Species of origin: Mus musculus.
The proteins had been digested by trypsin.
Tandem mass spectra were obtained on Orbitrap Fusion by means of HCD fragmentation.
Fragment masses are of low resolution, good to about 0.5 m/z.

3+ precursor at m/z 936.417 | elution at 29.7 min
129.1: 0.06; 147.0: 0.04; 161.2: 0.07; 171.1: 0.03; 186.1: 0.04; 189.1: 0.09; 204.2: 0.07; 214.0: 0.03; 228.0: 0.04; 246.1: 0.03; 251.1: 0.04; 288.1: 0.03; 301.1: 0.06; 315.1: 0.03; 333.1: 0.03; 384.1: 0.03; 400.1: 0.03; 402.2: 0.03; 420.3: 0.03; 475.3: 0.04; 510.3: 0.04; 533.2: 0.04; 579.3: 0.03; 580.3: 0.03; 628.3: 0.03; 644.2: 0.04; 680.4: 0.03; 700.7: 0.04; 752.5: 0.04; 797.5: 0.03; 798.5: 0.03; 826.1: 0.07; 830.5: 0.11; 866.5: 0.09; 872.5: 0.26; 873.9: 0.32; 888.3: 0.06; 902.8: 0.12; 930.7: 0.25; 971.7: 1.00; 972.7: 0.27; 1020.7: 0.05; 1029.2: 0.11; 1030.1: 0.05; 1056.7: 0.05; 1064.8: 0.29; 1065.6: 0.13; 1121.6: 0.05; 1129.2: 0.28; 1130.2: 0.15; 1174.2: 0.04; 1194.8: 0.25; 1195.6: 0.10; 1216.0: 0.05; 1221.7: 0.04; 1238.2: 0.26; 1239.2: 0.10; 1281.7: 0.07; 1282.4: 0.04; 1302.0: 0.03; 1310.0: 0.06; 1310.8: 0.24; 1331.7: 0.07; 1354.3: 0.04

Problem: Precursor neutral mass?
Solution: Multiplying (m/z − 1.00728) by 3 gives a neutral mass of 2806.229 Da.

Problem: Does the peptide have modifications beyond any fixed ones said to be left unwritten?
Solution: The answer is no.

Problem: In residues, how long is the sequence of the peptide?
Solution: A total of 25 residues.

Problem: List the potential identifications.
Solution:
#1 TSGSSMEADPNARPEEEARWEVCQK - firm, 99%

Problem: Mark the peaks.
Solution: 147.0 -> y1, 161.2 -> a2, 171.1 -> b2-H2O, 189.1 -> b2, 228.0 -> b3-H2O, 246.1 -> b3, 315.1 -> b4-H2O, 333.1 -> b4, 402.2 -> b5-H2O, 420.3 -> b5, 510.3 -> y8(2+), 533.2 -> b6-H2O, 752.5 -> y12(2+), 830.5 -> b16(2+) or y13(2+), 873.9 -> y23(3+), 902.8 -> y24(3+), 971.7 -> y16(2+), 1029.2 -> y17(2+), 1064.8 -> y18(2+), 1129.2 -> y19(2+), 1194.8 -> y20(2+), 1238.2 -> y21(2+), 1281.7 -> y22(2+), 1310.0 -> y23(2+)

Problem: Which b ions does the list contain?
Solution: b2, b3, b4 and b5.

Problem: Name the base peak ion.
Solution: Ion: y16(2+). m/z: 971.7. Corresponds to the last 16 residues (PNARPEEEARWEVCQK), charge 2+.

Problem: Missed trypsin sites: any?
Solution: Yes, 1: after R19.